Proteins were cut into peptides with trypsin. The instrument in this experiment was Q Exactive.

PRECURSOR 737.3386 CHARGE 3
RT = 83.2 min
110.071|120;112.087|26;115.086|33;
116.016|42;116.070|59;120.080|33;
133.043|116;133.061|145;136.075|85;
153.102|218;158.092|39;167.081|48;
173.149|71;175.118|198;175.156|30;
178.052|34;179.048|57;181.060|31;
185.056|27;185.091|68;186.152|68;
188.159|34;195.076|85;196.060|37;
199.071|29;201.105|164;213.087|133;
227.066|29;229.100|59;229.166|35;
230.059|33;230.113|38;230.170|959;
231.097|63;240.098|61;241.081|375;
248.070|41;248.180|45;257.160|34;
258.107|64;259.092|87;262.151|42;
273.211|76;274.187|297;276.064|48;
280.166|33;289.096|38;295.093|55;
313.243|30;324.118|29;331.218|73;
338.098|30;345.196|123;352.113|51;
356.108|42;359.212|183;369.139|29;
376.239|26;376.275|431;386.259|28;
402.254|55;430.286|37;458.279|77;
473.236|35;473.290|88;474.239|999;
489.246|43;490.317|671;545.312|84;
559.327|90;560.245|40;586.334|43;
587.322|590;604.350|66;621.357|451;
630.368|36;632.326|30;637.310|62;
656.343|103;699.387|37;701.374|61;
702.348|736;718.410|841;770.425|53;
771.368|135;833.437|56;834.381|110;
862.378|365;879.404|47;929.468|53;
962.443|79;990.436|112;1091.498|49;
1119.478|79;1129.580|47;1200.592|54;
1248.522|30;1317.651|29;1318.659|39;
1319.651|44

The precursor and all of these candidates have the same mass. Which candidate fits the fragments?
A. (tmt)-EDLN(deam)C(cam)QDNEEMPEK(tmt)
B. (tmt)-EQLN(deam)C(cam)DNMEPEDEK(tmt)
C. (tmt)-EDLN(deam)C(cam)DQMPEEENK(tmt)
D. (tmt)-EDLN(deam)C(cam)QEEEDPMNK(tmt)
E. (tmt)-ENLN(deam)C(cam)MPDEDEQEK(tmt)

D. How many b and y ions does each candidate match? 7 for A, 4 for B, 7 for C, 13 for D and 4 for E.

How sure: firm
Fragment ions: 376.275 y1 | 490.317 y2 | 621.357 y3 | 718.410 y4 | 833.437 y5 | 359.212 b1 | 474.239 b2 | 587.322 b3 | 702.348 b4 | 862.378 b5 | 990.436 b6 | 1119.478 b7 | 1248.522 b8 | 473.290 y2-NH3 | 331.218 a1 | 559.327 a3 | 834.381 a5 | 962.443 a6 | 185.091 internal DP-CO | 201.105 internal PM-CO | 213.087 internal DP | 229.100 internal PM | 230.113 internal QE-CO | 231.097 internal EE-CO | 240.098 internal QE-H2O | 241.081 internal EE-H2O | 248.070 internal N(deam)C(cam)-CO | 258.107 internal QE | 259.092 internal EE | 276.064 internal N(deam)C(cam) | 289.096 internal C(cam)Q | 133.043 immonium C(cam) | 230.170 cleaved tag